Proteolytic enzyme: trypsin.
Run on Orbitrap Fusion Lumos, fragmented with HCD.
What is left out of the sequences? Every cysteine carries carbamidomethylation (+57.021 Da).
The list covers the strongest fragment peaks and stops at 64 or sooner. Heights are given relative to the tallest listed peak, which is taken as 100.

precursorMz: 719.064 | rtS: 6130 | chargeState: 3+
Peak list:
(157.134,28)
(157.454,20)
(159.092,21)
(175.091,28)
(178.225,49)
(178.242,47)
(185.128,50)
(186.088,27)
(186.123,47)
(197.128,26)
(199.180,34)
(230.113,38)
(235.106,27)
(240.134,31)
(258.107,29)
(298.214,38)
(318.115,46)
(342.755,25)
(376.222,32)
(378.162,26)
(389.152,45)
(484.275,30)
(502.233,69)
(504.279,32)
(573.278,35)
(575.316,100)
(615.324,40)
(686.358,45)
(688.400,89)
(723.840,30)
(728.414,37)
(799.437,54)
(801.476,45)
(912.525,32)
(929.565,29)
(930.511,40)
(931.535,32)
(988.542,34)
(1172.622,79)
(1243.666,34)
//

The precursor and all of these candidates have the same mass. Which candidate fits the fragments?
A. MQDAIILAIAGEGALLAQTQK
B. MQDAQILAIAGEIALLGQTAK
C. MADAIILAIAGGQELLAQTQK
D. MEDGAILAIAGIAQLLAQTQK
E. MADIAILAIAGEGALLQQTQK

Option: C; peptide: MADAIILAIAGGQELLAQTQK. Matched b and y ions by option: 5 for A, 2 for B, 15 for C, 5 for D and 10 for E.

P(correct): 99%
Fragment ions: internal AI-28 (157.134), a2 (175.091), internal AI (185.128), internal GQ (186.088), internal QT (230.113), internal QE (258.107), internal AII (298.214), b3 (318.115), y3 (376.222), b4 (389.152), internal QELL (484.275), b5 (502.233), y4 (504.279), y5 (575.316), b6 (615.324), y6 (688.400), b7 (728.414), b8 (799.437), y7 (801.476), b9 (912.525), y8 (930.511), y11 (1172.622), y12 (1243.666)